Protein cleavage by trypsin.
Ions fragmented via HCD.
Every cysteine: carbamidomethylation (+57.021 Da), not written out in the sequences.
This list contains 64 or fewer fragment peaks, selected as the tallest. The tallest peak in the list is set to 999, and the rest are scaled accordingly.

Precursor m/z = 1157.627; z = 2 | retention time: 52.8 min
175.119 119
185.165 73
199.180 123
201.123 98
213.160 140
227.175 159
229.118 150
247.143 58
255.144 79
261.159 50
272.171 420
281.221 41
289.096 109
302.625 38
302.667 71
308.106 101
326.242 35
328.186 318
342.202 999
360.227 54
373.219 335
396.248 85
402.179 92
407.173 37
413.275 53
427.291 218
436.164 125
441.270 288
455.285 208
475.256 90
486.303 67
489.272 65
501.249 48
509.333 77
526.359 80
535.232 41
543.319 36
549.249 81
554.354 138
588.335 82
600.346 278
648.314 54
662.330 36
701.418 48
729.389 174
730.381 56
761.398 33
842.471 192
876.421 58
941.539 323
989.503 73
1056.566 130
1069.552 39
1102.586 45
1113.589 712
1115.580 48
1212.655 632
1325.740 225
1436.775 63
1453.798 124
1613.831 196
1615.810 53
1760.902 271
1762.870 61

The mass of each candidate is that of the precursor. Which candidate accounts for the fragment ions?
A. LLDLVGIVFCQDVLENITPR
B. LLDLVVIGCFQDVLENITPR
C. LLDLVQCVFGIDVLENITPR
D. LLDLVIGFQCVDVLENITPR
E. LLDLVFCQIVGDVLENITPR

E: LLDLVFCQIVGDVLENITPR. Compare the matched b and y ions: 14 for A, 14 for B, 14 for C, 14 for D and 22 for E.

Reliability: near certain
Fragment assignments: {"175.119": "y1", "185.165": "int(LV-CO)", "199.180": "a2", "201.123": "int(LD-CO)", "213.160": "int(LV)", "227.175": "b2", "229.118": "int(LD)", "247.143": "int(VF)", "255.144": "y2-NH3", "272.171": "y2", "289.096": "int(CQ)", "308.106": "int(FC)", "328.186": "int(DLV)", "342.202": "b3", "360.227": "int(LVF)", "373.219": "y3", "402.179": "int(CQI)", "407.173": "int(VFC)", "427.291": "a4", "436.164": "int(FCQ)", "441.270": "int(LDLV)", "455.285": "b4", "475.256": "int(DLVF)", "486.303": "y4", "501.249": "int(CQIV)", "526.359": "a5", "535.232": "int(VFCQ)", "549.249": "int(FCQI)", "554.354": "b5", "600.346": "y5", "701.418": "b6", "729.389": "y6", "842.471": "y7", "941.539": "y8", "989.503": "b8", "1056.566": "y9", "1102.586": "b9", "1113.589": "y10", "1212.655": "y11", "1325.740": "y12", "1436.775": "y13-NH3", "1453.798": "y13", "1613.831": "y14", "1760.902": "y15"}